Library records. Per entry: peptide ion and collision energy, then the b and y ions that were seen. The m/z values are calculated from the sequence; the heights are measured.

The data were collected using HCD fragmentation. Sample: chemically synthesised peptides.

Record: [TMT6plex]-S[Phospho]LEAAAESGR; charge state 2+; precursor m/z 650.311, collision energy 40
175.119, 100 (y(1)+)
232.140, 14 (y(2)+)
319.172, 95 (y(3)+)
397.169, 33 (b(1)+)
448.215, 11 (y(4)+)
510.253, 3 (b(2)+)
519.252, 21 (y(5)+)
590.289, 24 (y(6)+)
639.295, 20 (b(3)+)
661.326, 60 (y(7)+)
710.332, 17 (b(4)+)
781.369, 16 (b(5)+)
790.369, 30 (y(8)+)
852.407, 8 (b(6)+)
903.453, 29 (y(9)+)
981.449, 3 (b(7)+)

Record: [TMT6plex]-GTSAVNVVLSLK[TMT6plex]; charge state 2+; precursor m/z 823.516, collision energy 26
287.192, 14 (b(1)+)
376.276, 100 (y(1)+)
388.239, 24 (b(2)+)
475.271, 18 (b(3)+)
489.360, 38 (y(2)+)
546.308, 45 (b(4)+)
576.392, 96 (y(3)+)
645.377, 66 (b(5)+)
689.476, 78 (y(4)+)
759.420, 39 (b(6)+)
788.544, 77 (y(5)+)
858.488, 76 (b(7)+)
887.613, 17 (y(6)+)
957.557, 70 (b(8)+)
1001.656, 53 (y(7)+)
1070.641, 66 (b(9)+)
1100.724, 27 (y(8)+)
1157.673, 31 (b(10)+)
1258.793, 18 (y(10)+)
1270.757, 19 (b(11)+)
1359.841, 9 (y(11)+)

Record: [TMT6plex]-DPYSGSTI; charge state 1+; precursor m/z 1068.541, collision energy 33
345.197, 100 (b(1)+)
377.203, 5 (y(4)+)
442.250, 7 (b(2)+)
605.313, 22 (b(3)+)
692.345, 14 (b(4)+)
724.351, 23 (y(7)+)
749.367, 12 (b(5)+)
836.399, 17 (b(6)+)
937.446, 10 (b(7)+)